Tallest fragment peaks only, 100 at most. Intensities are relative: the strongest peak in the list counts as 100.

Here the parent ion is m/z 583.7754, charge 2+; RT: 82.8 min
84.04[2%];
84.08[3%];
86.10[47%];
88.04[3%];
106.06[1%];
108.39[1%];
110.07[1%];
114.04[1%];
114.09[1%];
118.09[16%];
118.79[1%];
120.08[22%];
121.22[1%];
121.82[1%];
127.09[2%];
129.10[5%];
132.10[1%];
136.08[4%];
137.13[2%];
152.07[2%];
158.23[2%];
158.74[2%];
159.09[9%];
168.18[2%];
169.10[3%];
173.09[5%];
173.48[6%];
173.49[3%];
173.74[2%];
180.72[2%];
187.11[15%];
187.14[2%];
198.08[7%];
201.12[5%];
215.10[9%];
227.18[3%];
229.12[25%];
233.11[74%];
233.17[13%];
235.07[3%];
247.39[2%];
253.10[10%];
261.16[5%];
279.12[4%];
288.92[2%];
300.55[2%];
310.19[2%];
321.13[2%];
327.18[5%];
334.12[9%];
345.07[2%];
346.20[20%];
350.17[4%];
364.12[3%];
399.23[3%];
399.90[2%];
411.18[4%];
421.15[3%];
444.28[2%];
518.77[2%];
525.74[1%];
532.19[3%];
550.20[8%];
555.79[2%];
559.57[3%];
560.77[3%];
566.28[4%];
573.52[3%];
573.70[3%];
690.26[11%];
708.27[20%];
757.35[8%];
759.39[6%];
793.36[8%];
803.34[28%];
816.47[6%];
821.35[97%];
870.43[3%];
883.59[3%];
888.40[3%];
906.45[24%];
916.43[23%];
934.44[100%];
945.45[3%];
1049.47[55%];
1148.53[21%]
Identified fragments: imm. E-H2O (84.04), imm. L/I (86.10), imm. D (88.04), y1 (118.09), imm. W (159.09), int. ID-CO (201.12), y2-H2O (215.10), int. II (227.18), int. ID (229.12), y2 (233.11), int. M(+15.99)S (235.07), b2 (334.12), y3 (346.20), int. M(+15.99)SE (364.12), int. GIID (399.23), b3 (421.15), b4-H2O (532.19), b4 (550.20), b6-H2O (690.26), b6 (708.27), b7-CH4SO (757.35), a7 (793.36), b7-H2O (803.34), b7 (821.35), b8-CH4SO (870.43), b8-H2O (916.43), b8 (934.44), b9 (1049.47)
Match: WM(+15.99)SETGIIDV
Certainty: 98%
Mods: oxidation on M2; Precursor mass error: +3.2 ppm; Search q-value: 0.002; Protein match: Neutral alpha-glucosidase AB (GANAB, Q14697); Residues: 355-364; Species: Homo sapiens; Stretches of unproven order: W1-M2, T5-G6

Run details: The sample comes from Homo sapiens. Recorded for this sample: run type: fraction series; strain: SK-N-MC expressing HLA-A*02:01; material: cells; health: Ewing sarcoma; treatment: untreated; extract: HLA class I peptides (bb7.2 immunoprecipitation); fraction: 8. These peptides were analyzed without prior protease digestion. Instrument = Orbitrap Fusion.